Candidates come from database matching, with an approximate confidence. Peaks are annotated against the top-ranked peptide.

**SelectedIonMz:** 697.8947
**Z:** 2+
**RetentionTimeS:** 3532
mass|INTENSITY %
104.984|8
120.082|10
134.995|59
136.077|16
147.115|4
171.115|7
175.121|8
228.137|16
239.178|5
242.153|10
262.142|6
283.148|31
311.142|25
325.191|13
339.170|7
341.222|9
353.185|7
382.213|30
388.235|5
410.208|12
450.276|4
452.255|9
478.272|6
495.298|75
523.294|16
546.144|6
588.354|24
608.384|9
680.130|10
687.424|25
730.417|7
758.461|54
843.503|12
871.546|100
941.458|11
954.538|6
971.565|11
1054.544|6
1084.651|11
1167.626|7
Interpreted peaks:
- y1 +K, 147.115
- y2 +D, 262.142
- y6, 730.417
- y7 +I, 843.503
- y8 +Q, 971.565
- y9 +I, 1084.651
- b2 +YF, 311.142
- y8-NH3, 954.538
- a2, 283.148
- imm(F), 120.082
- imm(Y), 136.077
Sequence: YFIQIQNLIDK (prob. 0.99)
Modifications: none
Calculated monoisotopic mass: 1393.7606 Da
Mass error: +10.2 ppm
Explained intensity: 20%
Backbone bonds with an ion: 6 of 10
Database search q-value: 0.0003
Observed mass: 1393.775 Da

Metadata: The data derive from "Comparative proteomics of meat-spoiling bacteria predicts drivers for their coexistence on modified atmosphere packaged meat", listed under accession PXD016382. Sample conditions: material: bacterial cells; medium: meat simulation medium; time: exponential growth phase. Digestion enzyme: trypsin. The measurements used Q Exactive HF-X as the mass spectrometer and HCD for fragmentation.